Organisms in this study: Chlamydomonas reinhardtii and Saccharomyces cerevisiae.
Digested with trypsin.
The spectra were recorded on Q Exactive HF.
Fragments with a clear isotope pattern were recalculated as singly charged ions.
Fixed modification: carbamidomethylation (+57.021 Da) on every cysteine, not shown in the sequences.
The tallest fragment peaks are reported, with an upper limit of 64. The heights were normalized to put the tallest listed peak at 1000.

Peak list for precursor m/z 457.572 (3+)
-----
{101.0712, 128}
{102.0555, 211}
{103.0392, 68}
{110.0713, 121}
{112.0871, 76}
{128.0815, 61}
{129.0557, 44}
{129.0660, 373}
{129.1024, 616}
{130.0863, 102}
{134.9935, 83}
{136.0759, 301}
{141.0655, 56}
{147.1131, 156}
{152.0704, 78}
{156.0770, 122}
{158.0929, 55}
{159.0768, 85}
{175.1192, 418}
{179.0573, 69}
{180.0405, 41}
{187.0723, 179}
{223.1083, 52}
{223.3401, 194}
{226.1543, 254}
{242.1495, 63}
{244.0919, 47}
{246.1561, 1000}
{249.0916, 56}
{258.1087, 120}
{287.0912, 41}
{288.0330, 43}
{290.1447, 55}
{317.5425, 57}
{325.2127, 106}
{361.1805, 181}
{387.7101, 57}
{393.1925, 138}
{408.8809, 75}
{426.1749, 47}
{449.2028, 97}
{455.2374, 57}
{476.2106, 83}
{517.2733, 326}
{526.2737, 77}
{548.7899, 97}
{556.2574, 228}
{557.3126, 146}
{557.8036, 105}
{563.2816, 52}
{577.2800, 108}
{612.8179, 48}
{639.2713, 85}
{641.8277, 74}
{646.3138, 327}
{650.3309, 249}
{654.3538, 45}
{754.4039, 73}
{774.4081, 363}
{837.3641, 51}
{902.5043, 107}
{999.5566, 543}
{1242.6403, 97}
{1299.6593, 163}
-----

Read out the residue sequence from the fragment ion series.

From precursor m/z 457.572 and charge 3+, the neutral mass comes to 1369.694 Da.

y series read C-terminus first; origin at water plus a proton (19.018):
y1 175.1192: +156.1014 = R
y2 246.1561: +71.0369 = A
y3 361.1805: +115.0244 = D
y? 517.2733: +156.0928 = perhaps R, or G + V (order unknown)
y? 646.3138: +129.0405 = E
y? 774.4081: +128.0943 = K
y? 902.5043: +128.0962 = K
y? 999.5566: +97.0523 = P
y? 1242.6403: +243.0837 = perhaps D + Q, or E + N, or G + W (order unknown)
y? 1299.6593: +57.0190 = G
Step from the last y ion to MH+: 71.04 = A

Beginning at a proton (1.007), read the b ions from the N-terminus:
b? 129.0660: +128.0587 = perhaps Q, or A + G (order unknown)
b? 258.1087: +129.0427 = E

Given the precursor mass, the b ion at 258.1087 and the y ion at 999.5566 break bonds that are 114.04 apart: N

From these steps alone: AGENPKKE[156.0928 Da]DAR.

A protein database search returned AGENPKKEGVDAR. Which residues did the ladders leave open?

- GV: calculated 156.090, observed 156.0928
Whole peptide: calculated 1369.695 Da, measured 1369.694.

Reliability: confident
Labelled peaks: a2 = 101.0712, imm. E = 102.0555, imm. R-NH3 = 112.0871, b2 = 129.0660, y1-NH3 = 158.0929, int GE-CO = 159.0768, y1 = 175.1192, int GE = 187.0723, int PK = 226.1543, int EN = 244.0919, y2 = 246.1561, b3 = 258.1087, b6-H2O^2+ = 290.1447, y3 = 361.1805, y7^2+ = 387.7101, y5 = 517.2733, y10-NH3^2+ = 548.7899, y10^2+ = 557.3126, b11^2+ = 563.2816, y11-H2O^2+ = 612.8179, y12-NH3^2+ = 641.8277, y6 = 646.3138, y12^2+ = 650.3309, y7 = 774.4081, y8 = 902.5043, y9 = 999.5566, y11 = 1242.6403, y12 = 1299.6593